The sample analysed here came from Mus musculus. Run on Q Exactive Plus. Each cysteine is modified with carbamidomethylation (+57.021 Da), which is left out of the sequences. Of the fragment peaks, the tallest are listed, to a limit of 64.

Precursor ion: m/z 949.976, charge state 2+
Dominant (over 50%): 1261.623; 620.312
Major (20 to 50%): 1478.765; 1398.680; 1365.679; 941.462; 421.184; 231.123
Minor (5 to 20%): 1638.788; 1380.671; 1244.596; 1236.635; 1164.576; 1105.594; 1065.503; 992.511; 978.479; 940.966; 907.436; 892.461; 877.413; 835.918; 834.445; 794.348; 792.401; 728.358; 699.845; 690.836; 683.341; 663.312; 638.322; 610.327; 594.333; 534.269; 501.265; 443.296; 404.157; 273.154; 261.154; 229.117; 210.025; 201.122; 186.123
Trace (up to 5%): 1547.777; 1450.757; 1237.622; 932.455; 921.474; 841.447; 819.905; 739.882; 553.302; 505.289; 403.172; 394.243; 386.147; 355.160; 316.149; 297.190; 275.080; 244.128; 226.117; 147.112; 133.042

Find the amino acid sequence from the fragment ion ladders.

The precursor sits at m/z 949.976 with charge 2+, so the neutral mass is 1897.937 Da.

y ladder from the C-terminus, baseline water + proton = 19.018:
y1 147.112: +128.094 = K
y2 261.154: +114.042 = N
y3 421.184: +160.030 = C(+57.02)
y4 534.269: +113.085 = L/I
y5 663.312: +129.043 = E
y6 794.348: +131.036 = M
y7 907.436: +113.088 = L/I
y8 978.479: +71.043 = A
y9 1065.503: +87.024 = S
y10 1164.576: +99.073 = V
y11 1261.623: +97.047 = P
y12 1398.680: +137.057 = H
The whole peptide (MH+) lies 500.26 above the last y ion, matching an unassigned stretch

b-ion ladder, read starting at the N-terminus, from a single proton (1.007):
b2 229.117: +228.110 = a gap that could be D + L/I, or E + V, or M + P
b3 316.149: +87.032 = S
b5 501.265: +185.116 = a gap that could be G + K
b6 638.322: +137.057 = H
b8 834.445: +196.123 = a gap that could be P + V
b9 921.474: +87.029 = S
b10 992.511: +71.037 = A
b11 1105.594: +113.083 = L/I
b12 1236.635: +131.041 = M
b13 1365.679: +129.044 = E
b14 1478.765: +113.086 = L/I
b15 1638.788: +160.023 = C(+57.02)
Spacing between the final b ion and MH+ minus water: 242.15 = a gap that could be E + L/I, or K + N

What the steps support is {228.110}S{185.116}HPVSALMELCNK; they leave the rest open. Mass does not tell L from I, so L stands for either.

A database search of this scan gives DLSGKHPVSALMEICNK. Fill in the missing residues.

228.110 Da is DL, whose residues add up to 228.111.
185.116 Da is GK, whose residues add up to 185.116.
Total: 1897.939 Da calculated, 1897.937 Da from the precursor.

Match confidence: very high, 99%
What each peak is: y11 (1261.623), b6-H2O (620.312), y12 (1398.680), y3 (421.184), b13 (1365.679), b14 (1478.765), precursor-NH3^2+ (941.462), y2 (261.154), y4 (534.269), int(SGK) (273.154), int(GK) (186.123), y9 (1065.503), y16^2+ (892.461), precursor-H2O^2+ (940.966), b13^2+ (683.341), b6 (638.322), y6 (794.348), b8 (834.445), y3-NH3 (404.157), y12^2+ (699.845), b2 (229.117), b11 (1105.594), b12 (1236.635), y5 (663.312), y15^2+ (835.918), y12-H2O^2+ (690.836), b5 (501.265), y8 (978.479), b10 (992.511), a2 (201.122), y14^2+ (792.401), y10 (1164.576), y11-NH3 (1244.596), y7 (907.436), a6 (610.327), y12-H2O (1380.671), b15 (1638.788), a14 (1450.757), y2-NH3 (244.128), b4-H2O (355.160), y1 (147.112), b14^2+ (739.882), int(CN) (275.080), b9 (921.474), b11^2+ (553.302), imm. C(cam) (133.042), b15^2+ (819.905), y3-H2O (403.172), b3 (316.149), b12 iso1 (1237.622)